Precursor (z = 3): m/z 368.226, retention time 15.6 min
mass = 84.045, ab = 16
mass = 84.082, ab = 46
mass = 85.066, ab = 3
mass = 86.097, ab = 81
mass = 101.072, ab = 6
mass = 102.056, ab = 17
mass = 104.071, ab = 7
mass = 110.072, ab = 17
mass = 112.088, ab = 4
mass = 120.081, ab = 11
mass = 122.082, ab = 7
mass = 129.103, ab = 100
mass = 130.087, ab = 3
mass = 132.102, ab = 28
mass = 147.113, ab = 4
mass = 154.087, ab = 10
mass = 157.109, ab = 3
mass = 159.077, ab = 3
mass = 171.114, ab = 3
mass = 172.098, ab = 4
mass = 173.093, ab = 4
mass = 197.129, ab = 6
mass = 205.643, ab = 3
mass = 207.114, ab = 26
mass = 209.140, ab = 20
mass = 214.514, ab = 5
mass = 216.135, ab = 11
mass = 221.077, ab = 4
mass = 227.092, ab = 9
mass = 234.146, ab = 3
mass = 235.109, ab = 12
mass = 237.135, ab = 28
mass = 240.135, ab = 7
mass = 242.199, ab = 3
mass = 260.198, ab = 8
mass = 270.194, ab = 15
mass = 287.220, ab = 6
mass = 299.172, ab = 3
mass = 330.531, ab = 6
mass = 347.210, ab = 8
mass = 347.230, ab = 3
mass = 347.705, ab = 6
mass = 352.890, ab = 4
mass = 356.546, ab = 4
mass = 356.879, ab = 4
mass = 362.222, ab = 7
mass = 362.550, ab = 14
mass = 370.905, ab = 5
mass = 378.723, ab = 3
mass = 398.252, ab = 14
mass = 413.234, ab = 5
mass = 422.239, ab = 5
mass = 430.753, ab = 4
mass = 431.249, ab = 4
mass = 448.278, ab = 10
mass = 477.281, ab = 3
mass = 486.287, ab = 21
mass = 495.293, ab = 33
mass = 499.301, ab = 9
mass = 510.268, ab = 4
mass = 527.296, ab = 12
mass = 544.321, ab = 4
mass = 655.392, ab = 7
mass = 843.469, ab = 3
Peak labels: 86.097 (L/I immonium) | 84.082 (K-NH3 immonium) | 132.102 (y1) | 486.287 (b8^2) | 102.056 (E immonium) | 84.045 (E-H2O immonium) | 270.194 (b2) | 362.550 (prec-NH3^3) | 398.252 (b3) | 527.296 (b4) | 448.278 (y4) | 499.301 (a4) | 260.198 (y2) | 655.392 (b5) | 362.222 (prec-H2O^3) | 101.072 (Q immonium) | 413.234 (b7-H2O^2) | 422.239 (b7^2) | 510.268 (b4-NH3) | 112.088 (R-NH3 immonium) | 431.249 (y4-NH3) | 378.723 (b6^2) | 242.199 (a2) | 347.230 (y3) | 477.281 (b8-H2O^2) | 843.469 (b7)
Peptide: RLQEKTSKL (confidence 99%)
Mods: none | Monoisotopic mass: 1101.6506 Da | Explained intensity: 46% | Source protein: Cytoskeleton-associated protein 2 (CKAP2, Q8WWK9) | Protein positions: 630-638 | Taxon: Homo sapiens | Precursor neutral mass: 1101.656 Da | Stretches of unproven order: R1-L2

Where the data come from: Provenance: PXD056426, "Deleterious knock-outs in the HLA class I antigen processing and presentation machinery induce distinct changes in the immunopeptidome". Species sampled: Homo sapiens. Recorded for this sample: strain: HAP1; material: cultured cells; extract: HLA class I immunopeptides (W6/32 immunoprecipitation). Peptides analyzed as is, no protease digest. MS2 spectra: HCD, acquired on Q Exactive HF.